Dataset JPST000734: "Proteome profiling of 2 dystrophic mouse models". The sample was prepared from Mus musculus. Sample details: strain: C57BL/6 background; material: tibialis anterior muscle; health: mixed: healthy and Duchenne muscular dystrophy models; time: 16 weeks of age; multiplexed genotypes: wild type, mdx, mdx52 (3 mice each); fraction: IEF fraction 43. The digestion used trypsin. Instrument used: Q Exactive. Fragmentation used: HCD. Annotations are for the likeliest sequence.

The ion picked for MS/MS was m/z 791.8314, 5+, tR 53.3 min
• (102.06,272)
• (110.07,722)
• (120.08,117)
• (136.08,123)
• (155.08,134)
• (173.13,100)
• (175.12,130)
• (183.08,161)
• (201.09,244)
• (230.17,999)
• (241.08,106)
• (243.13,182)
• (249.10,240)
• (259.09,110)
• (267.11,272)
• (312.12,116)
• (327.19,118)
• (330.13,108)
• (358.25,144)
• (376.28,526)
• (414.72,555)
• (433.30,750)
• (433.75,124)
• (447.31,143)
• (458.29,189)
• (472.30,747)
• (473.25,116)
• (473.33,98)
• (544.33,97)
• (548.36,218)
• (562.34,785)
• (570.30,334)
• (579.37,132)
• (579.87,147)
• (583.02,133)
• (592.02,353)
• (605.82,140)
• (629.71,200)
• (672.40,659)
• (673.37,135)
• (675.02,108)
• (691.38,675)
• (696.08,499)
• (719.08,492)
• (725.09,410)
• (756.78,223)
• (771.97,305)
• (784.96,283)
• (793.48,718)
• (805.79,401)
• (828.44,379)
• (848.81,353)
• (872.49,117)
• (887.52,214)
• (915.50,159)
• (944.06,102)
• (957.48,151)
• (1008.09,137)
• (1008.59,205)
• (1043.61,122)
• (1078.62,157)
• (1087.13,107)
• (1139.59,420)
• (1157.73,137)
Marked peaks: no ion series assigned
Match: unidentified